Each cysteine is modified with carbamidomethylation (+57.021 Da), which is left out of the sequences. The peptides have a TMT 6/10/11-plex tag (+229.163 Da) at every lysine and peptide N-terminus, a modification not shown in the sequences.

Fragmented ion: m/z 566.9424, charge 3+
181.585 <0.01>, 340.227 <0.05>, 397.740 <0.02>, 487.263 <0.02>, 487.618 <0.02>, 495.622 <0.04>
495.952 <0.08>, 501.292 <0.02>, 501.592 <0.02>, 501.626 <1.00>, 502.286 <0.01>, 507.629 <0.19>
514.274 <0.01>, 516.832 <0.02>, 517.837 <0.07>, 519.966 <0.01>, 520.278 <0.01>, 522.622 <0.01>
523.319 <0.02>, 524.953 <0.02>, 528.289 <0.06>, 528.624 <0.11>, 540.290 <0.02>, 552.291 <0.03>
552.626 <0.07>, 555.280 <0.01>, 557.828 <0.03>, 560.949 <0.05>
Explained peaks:
  340.227 y3^2 +FKR
  397.740 y4^2 +D
  560.949 p-H2O^3
Leading candidate: RNAS(+79.97)S(+79.97)DFKR, fairly confident
Theoretical neutral mass: 1697.8057 Da
Error: -0.2 ppm
Cleavages seen: 2 of 8
From protein: Serine/arginine-rich splicing factor 4 (PF3D7_1022400, Q8IJI0)
Position in protein: 365-373
Species: Plasmodium falciparum
Observed mass: 1697.805 Da

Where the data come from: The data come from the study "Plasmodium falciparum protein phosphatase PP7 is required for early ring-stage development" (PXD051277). Derived from Plasmodium falciparum 3D7. Recorded for this sample: strain: 3D7 DiCre PP7-HA:loxP; material: schizonts (saponin-lysed parasite pellet); medium: RPMI 1640 with Albumax II in human erythrocytes; extract: SMOAC phosphopeptide enrichment, basic reversed-phase fractionation; tmt channels: vehicle (DMSO) vs rapamycin-induced PP7 disruption, 5 each; fraction: fraction 4. Protease for the digest: trypsin. Instrument: Orbitrap Eclipse (fragmentation by CID).